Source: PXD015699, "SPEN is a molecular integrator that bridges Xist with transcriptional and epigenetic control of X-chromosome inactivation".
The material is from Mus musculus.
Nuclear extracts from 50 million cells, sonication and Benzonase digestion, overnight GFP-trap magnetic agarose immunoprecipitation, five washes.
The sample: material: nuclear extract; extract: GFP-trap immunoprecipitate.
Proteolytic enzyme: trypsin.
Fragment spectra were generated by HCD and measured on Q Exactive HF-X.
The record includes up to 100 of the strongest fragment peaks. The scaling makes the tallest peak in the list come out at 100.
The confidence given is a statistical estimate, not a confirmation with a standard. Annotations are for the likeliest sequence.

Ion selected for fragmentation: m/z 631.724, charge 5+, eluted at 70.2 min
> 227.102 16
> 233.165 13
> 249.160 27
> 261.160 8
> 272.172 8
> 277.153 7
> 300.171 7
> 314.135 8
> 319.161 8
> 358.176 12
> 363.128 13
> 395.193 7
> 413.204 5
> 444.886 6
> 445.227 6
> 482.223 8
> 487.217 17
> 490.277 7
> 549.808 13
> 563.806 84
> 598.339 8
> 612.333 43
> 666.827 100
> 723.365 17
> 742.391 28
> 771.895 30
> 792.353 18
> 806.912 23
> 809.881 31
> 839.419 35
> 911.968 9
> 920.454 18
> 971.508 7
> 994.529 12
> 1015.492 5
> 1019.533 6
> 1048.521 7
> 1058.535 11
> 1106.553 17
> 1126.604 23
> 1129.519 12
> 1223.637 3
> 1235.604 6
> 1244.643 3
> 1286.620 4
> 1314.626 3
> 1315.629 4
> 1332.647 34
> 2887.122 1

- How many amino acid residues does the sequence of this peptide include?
  The peptide has 27 residues.

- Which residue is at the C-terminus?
  Lysine, written K.

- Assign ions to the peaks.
  319.161 y_3 +DGK, 482.223 y_4 +Y, 792.353 y_6 +FY, 920.454 y_7 +K, 1106.553 y_9 +SV, 1235.604 y_10 +E, 1332.647 y_11 +P, 666.827 y_11 2+, 444.886 y_11 3+, 723.365 y_12 2+ +L, 771.895 y_13 2+ +P, 261.160 b_2 +FL, 1126.604 b_10, 563.806 b_10 2+, 612.333 b_11 2+ +P, 742.391 b_13 2+ +PY, 806.912 b_14 2+ +E, 1314.626 y_11-H2O, 1315.629 y_11-NH3, 233.165 a_2, 227.102 internal-EP, 314.135 internal-PES, 358.176 internal-PPY, 413.204 internal-PESV, 487.217 internal-PPYE

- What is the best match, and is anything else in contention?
  #1 FLEHKGPVFAPPYEPLPESVKFYYDGK: very high, 99%

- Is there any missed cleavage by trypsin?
  2: after K5 and K21.

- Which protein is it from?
  DNA topoisomerase 1 (Top1, Q04750), residues 221 to 247.

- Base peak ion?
  Assignment for m/z 666.827: y_11 2+, i.e. the last 11 residues (PESVKFYYDGK), charge 2+.